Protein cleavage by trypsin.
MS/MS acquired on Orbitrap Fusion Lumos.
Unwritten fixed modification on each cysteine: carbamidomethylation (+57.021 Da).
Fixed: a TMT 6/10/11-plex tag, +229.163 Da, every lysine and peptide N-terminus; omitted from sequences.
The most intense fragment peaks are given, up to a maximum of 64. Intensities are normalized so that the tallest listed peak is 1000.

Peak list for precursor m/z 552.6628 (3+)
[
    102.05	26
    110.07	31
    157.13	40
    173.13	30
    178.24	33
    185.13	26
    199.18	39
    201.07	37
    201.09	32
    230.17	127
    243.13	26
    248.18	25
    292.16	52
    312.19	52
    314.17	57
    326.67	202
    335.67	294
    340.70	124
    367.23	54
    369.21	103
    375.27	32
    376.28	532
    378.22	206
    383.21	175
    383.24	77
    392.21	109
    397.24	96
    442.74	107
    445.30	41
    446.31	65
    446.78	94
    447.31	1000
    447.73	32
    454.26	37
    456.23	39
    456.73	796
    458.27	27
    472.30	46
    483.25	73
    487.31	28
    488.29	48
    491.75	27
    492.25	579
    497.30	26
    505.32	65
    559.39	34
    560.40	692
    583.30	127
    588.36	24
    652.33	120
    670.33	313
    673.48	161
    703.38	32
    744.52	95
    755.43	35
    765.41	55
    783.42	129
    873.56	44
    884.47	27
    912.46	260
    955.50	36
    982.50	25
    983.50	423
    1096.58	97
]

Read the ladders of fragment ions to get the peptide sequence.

From precursor m/z 552.6628 and charge 3+, the neutral mass comes to 1654.967 Da.

y ladder as read from the C-terminus, with water plus a proton (19.018) as the base:
y1 376.28: +357.26 = K(+229.16)
y2 447.31: +71.03 = A
y3 560.40: +113.09 = L/I
y4 673.48: +113.08 = L/I
y5 744.52: +71.04 = A
y6 873.56: +129.04 = E
What is left from the last y ion to MH+: 782.41 = unidentified residues

Series: b; read from: N-terminus; start: a proton (1.007):
b1 367.23: +366.22 = H with the terminal +229.16
b2 454.26: +87.03 = S
b3 583.30: +129.04 = E
b4 670.33: +87.03 = S
b5 783.42: +113.09 = L/I
b6 912.46: +129.04 = E
b7 983.50: +71.04 = A
b8 1096.58: +113.08 = L/I
Step from the last b ion to MH+ less water: 541.38 = unidentified residues

Peptide match HSESLEALLAK; calc. mass 1654.966 Da. The mass differences alone cannot distinguish L from I.

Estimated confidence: firm
Ion assignments:
  376.28 y1 +K
  447.31 y2 +A
  560.40 y3 +L
  673.48 y4 +L
  744.52 y5 +A
  873.56 y6 +E
  367.23 b1 +H
  454.26 b2 +S
  583.30 b3 +E
  292.16 b3^2
  670.33 b4 +S
  335.67 b4^2
  783.42 b5 +L
  392.21 b5^2
  912.46 b6 +E
  456.73 b6^2
  983.50 b7 +A
  492.25 b7^2
  1096.58 b8 +L
  652.33 b4-H2O
  326.67 b4-H2O^2
  765.41 b5-H2O
  383.21 b5-H2O^2
  447.73 b6-H2O^2
  483.25 b7-H2O^2
  755.43 a5
  884.47 a6
  955.50 a7
  157.13 AL-CO internal
  185.13 AL internal
  201.09 EA internal
  243.13 LE internal
  314.17 LEA internal
  102.05 Imm-E
  110.07 Imm-H
  230.17 cleaved tag